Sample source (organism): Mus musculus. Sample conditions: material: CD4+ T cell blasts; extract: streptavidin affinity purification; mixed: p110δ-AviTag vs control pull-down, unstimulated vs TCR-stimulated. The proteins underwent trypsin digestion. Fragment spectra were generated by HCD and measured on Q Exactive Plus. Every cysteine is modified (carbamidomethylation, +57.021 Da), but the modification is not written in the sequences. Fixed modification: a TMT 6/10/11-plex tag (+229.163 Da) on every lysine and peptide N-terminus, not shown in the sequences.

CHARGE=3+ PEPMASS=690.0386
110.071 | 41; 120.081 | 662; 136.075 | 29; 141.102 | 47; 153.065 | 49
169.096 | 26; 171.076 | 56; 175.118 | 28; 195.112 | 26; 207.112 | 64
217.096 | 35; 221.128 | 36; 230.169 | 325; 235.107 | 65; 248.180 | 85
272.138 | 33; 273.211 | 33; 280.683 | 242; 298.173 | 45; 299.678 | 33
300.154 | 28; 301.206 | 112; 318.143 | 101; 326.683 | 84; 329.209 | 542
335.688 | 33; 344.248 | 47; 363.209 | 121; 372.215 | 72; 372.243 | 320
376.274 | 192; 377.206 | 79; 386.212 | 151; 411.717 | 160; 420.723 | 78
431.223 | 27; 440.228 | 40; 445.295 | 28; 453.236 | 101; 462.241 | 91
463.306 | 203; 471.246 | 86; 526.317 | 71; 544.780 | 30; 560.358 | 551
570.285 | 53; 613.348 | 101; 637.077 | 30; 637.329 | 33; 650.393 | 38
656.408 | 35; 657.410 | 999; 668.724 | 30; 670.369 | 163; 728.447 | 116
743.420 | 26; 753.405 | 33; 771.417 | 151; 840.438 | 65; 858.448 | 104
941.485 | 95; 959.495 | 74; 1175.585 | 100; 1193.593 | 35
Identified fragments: [(376.27, "y1"), (463.31, "y2"), (560.36, "y3"), (280.68, "y3(2+)"), (657.41, "y4"), (329.21, "y4(2+)"), (728.45, "y5"), (301.21, "b1"), (372.24, "b2"), (526.32, "b4"), (613.35, "b5"), (670.37, "b6"), (771.42, "b7"), (858.45, "b8"), (959.50, "b9"), (1193.59, "b11"), (445.30, "y2-H2O"), (753.41, "b7-H2O"), (840.44, "b8-H2O"), (941.49, "b9-H2O"), (1175.59, "b11-H2O"), (273.21, "a1"), (344.25, "a2"), (743.42, "a7"), (141.10, "internal AP-CO"), (169.10, "internal AP"), (195.11, "internal PP"), (207.11, "internal FS-CO"), (217.10, "internal FS-H2O"), (235.11, "internal FS"), (120.08, "F immonium"), (230.17, "cleaved tag")]
Best candidate: AAPGSGTSTFSFAPPSK
Conf.: high
Theoretical neutral mass: 2067.1043 Da | Cleavages seen: 14 of 16 | Taxon: Mus musculus | Observed mass: 2067.094 Da